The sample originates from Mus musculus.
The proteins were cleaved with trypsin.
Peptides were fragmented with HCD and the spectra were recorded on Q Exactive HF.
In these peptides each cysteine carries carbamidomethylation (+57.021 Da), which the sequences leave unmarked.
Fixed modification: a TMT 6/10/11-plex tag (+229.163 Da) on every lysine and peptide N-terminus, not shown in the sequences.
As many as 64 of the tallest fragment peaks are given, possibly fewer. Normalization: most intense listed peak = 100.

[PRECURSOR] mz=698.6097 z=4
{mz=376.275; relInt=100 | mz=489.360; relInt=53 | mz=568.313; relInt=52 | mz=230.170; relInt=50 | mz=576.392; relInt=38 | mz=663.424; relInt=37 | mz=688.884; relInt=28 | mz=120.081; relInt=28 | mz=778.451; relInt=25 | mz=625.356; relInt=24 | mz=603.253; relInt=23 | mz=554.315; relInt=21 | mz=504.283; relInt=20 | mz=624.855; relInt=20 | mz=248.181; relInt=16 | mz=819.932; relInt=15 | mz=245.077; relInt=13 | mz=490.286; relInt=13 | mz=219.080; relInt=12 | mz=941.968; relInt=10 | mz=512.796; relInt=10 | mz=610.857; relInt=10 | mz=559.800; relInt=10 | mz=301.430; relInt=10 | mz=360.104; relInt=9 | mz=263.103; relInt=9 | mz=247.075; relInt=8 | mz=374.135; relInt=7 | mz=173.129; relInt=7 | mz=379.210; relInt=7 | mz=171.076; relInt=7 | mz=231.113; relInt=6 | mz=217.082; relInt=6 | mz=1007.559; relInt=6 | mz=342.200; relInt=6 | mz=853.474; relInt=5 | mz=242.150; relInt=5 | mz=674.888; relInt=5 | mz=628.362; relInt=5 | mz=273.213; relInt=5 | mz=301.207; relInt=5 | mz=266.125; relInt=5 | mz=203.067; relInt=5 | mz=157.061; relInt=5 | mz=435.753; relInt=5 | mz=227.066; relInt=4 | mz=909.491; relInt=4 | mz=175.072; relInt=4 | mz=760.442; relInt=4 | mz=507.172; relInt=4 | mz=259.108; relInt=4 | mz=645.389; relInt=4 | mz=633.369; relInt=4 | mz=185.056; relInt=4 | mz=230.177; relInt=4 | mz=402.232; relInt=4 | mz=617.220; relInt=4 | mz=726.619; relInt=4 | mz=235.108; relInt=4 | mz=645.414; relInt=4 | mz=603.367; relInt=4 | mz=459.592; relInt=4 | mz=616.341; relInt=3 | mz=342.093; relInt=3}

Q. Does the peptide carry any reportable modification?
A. Modifications to report: none.

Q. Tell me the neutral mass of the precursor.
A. 2790.410 Da, which is the difference m/z − 1.00728 multiplied by 4.

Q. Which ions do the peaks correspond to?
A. 376.275 (y1 +K), 489.360 (y2 +L), 576.392 (y3 +S), 663.424 (y4 +S), 778.451 (y5 +D), 909.491 (y6 +M), 301.207 (b1 +A), 645.389 (b4 +STR), 435.753 (b6^2 +PQ), 1007.559 (b7 +H), 504.283 (b7^2), 568.313 (b8^2 +Q), 379.210 (b8^3), 624.855 (b9^2 +I), 688.884 (b10^2 +Q), 459.592 (b10^3), 819.932 (b12^2 +FD), 941.968 (b14^2 +ED), 645.414 (y4-18), 760.442 (y5-18), 628.362 (b4-17), 853.474 (b6-17), 559.800 (b8-17^2), 616.341 (b9-17^2), 273.213 (a1), 157.061 (int. SS-18), 175.072 (int. SS), 185.056 (int. DS-18), 203.067 (int. DS), 217.082 (int. DE-28), 219.080 (int. DM-28), 227.066 (int. DE-18), 235.108 (int. FD-28), 242.150 (int. QI), 245.077 (int. DE), 247.075 (int. DM), 263.103 (int. FD), 266.125 (int. QH), 342.093 (int. DED-18), 360.104 (int. DED), 507.172 (int. FDED), 120.081 (Imm-F), 230.170 (intact tag), 625.356 (b9^2 13C)

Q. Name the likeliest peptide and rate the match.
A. ASTRPQHQIQFDEDMDSSLK
Conf.: 99%